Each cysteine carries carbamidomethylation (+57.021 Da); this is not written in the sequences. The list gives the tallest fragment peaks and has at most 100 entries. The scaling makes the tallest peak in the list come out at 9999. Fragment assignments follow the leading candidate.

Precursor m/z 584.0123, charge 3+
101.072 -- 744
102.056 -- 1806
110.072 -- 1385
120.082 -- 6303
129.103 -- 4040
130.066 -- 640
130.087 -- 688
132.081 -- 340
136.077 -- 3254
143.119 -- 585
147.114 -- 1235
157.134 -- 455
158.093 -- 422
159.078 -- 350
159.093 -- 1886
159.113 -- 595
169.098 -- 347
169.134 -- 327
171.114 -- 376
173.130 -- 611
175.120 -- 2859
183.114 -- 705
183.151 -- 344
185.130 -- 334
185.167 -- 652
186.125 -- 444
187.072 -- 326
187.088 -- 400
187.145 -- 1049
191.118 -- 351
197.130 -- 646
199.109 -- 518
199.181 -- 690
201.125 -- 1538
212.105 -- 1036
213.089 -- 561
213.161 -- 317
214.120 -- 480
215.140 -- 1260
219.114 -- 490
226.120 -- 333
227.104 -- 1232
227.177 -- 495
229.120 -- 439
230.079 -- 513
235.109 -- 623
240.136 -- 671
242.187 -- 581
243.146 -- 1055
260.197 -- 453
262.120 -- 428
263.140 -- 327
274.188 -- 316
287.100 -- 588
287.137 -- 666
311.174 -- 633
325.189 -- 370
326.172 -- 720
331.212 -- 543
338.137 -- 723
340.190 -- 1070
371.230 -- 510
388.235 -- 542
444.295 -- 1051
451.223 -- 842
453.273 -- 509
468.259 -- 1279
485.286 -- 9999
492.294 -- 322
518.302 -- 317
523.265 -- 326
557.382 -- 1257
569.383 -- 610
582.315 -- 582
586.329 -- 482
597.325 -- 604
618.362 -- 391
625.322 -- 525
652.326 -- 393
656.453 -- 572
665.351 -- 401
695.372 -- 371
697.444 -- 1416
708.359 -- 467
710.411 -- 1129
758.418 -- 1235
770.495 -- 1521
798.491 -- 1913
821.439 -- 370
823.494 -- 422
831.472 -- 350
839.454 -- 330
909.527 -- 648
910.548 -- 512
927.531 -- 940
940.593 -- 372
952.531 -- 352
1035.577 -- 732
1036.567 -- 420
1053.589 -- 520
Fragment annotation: 175.120 y1, 274.188 y2, 388.235 y3, 485.286 y4, 243.146 y4^2, 697.444 y6, 798.491 y7, 927.531 y8, 242.187 b2, 371.230 b3, 597.325 b5, 710.411 b6, 823.494 b7, 952.531 b8, 1053.589 b9, 158.093 y1-NH3, 468.259 y4-NH3, 909.527 y8-H2O, 1035.577 b9-H2O, 1036.567 b9-NH3, 311.174 internal VPN, 340.190 internal PEL, 453.273 internal PELL, 582.315 internal PELLE, 102.056 E immonium
Candidate: LKEPELLETLVPNVR (99%)
Formula: C79H136N20O24; Calculated monoisotopic mass: 1749.0036 Da; Precursor mass error: +6.5 ppm; Backbone bonds with an ion: 11 of 14; Protein: Coatomer subunit beta (SEC26, Q5A6M6); Protein positions: 124-138; Protein's organism: Candida albicans; Stretches of unproven order: L1-K2, P4-E5, L10-V11

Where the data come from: The sample analysed here came from Candida albicans. The sample: material: isolated mitochondria; extract: FASP trypsin digest. enzyme=trypsin. The fragmentation method was HCD, and the measurements were made on LTQ Orbitrap Elite.